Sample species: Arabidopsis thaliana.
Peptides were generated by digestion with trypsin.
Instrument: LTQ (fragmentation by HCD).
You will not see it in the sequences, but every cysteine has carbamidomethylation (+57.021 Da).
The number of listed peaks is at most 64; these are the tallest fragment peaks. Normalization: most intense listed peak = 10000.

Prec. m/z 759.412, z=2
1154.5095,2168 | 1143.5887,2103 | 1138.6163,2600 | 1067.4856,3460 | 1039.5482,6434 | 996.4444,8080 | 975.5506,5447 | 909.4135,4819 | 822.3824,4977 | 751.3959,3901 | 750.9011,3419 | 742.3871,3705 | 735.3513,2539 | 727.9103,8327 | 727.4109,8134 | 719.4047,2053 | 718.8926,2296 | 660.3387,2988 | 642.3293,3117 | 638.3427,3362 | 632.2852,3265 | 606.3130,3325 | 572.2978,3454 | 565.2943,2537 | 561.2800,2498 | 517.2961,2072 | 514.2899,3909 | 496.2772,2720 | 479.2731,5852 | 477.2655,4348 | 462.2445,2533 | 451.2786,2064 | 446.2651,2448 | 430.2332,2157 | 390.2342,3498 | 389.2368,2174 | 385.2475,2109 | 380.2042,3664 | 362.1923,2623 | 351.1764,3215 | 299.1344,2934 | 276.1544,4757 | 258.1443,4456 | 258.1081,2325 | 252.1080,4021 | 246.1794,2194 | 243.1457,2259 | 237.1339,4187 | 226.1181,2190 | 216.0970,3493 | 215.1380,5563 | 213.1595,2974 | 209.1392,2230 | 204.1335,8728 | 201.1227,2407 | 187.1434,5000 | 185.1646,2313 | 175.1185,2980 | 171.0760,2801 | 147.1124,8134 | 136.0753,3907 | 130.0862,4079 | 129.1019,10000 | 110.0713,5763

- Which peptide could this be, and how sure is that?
  1. KNHVYLVM[Oxidation]GAIEK | confident, 99%

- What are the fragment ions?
  129.10 y1-18 | 727.91 precursor-64^2+ iso1 | 147.11 y1 | 727.41 precursor-64^2+ | 1039.55 y9 | 479.27 b4 | 110.07 imm H | 975.55 y9-64 | 276.15 y2 | 258.14 y2-18 | 130.09 y1-17 | 136.08 imm Y | 751.40 precursor-17^2+ iso1 | 380.20 b3 | 750.90 precursor-17^2+ | 638.34 y11^2+ | 351.18 int(NHV) | 642.33 b5 | 362.19 b3-18 | 1138.62 y10 | 565.29 b10^2+ | 462.24 b4-17 | 243.15 b2 | 226.12 b2-17 | 389.24 y3 | 430.23 y8-17^2+ | 517.30 y5 | 451.28 a4

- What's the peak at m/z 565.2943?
  You are looking at b10^2+ at m/z 565.2943, which corresponds to the first 10 residues (KNHVYLVMGA), charge 2+.